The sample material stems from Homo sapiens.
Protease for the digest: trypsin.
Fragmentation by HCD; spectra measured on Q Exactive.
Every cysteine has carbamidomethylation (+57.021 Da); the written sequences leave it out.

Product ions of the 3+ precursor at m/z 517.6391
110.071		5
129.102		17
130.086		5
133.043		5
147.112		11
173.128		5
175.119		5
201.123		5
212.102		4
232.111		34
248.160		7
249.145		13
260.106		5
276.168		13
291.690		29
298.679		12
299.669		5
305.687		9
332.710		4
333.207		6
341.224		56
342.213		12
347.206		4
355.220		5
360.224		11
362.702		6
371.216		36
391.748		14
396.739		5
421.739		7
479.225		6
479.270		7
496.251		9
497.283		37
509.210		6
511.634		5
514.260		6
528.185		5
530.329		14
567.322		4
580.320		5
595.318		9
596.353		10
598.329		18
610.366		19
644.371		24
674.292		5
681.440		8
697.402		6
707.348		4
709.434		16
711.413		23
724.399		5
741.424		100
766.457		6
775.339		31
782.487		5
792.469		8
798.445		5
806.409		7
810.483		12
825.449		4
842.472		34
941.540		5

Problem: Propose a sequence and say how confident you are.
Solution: RKPDIVTPNGLNVK (99%)

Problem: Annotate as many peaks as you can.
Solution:
| m/z | ion |
|---|---|
| 147.112 | y1 |
| 360.224 | y3 |
| 530.329 | y5 |
| 644.371 | y6 |
| 741.424 | y7 |
| 371.216 | y7²⁺ |
| 842.472 | y8 |
| 421.739 | y8²⁺ |
| 941.540 | y9 |
| 497.283 | b4 |
| 249.145 | b4²⁺ |
| 610.366 | b5 |
| 305.687 | b5²⁺ |
| 709.434 | b6 |
| 355.220 | b6²⁺ |
| 810.483 | b7 |
| 129.102 | y1-H2O |
| 130.086 | y1-NH3 |
| 342.213 | y3-H2O |
| 724.399 | y7-NH3 |
| 362.702 | y7-NH3²⁺ |
| 825.449 | y8-NH3 |
| 479.270 | b4-H2O |
| 792.469 | b7-H2O |
| 396.739 | b7-H2O²⁺ |
| 681.440 | a6 |
| 782.487 | a7 |
| 511.634 | parent-H2O³⁺ |
| 173.128 | internal VT-CO |
| 201.123 | internal VT |
| 212.102 | internal PN |
| 496.251 | internal PNGLN |
| 595.318 | internal PNGLNV |

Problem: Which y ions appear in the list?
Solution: y1, y3, y5, y6, y7, y8 and y9.